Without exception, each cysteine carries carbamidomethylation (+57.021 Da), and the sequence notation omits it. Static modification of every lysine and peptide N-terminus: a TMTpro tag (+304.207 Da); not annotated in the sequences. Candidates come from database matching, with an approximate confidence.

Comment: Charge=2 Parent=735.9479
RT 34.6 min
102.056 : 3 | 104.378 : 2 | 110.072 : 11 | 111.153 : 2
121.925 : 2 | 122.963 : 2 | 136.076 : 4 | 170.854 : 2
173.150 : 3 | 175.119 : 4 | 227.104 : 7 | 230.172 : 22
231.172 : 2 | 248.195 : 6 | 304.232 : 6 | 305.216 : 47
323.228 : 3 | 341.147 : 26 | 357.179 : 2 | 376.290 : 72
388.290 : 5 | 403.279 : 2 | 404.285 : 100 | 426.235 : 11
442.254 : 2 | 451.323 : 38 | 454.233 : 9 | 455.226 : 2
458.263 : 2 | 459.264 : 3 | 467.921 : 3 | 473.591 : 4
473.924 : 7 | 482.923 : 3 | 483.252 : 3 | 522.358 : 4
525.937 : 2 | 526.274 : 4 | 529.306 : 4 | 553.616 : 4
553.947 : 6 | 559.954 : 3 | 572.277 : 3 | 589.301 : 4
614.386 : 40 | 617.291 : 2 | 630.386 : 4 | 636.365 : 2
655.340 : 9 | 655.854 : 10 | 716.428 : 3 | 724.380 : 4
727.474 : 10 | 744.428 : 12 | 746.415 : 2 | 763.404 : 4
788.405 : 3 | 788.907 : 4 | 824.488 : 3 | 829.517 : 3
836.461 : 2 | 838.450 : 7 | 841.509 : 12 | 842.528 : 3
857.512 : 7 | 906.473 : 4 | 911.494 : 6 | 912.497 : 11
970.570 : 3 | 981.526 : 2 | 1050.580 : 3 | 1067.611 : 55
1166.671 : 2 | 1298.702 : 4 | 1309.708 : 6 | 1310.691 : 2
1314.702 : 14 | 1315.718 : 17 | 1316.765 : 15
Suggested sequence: VPENIYK (99%)
PTMs: only the fixed ones; Calculated monoisotopic mass: 1469.8739 Da; Cleavages seen: 6 of 6; Organism: Mus musculus; Measured neutral mass: 1469.881 Da
Identified fragments: 102.056 = immonium E, 136.076 = immonium Y, 227.104 = int(PE), 305.216 = cleaved tag, 341.147 = int(PEN), 357.179 = int(ENI), 376.290 = a1, 404.285 = b1, 451.323 = y1, 454.233 = int(PENI), 614.386 = y2, 630.386 = b3, 716.428 = a4, 727.474 = y3, 744.428 = b4, 824.488 = y4-NH3, 829.517 = a5, 841.509 = y4, 857.512 = b5, 970.570 = y5, 1050.580 = y6-NH3, 1067.611 = y6

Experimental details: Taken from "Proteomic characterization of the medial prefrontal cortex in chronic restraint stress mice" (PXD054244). The biological source of the sample is Mus musculus. Sample details: material: medial prefrontal cortex. Peptides were produced with trypsin as the protease. The peptides were measured on Orbitrap Fusion Lumos.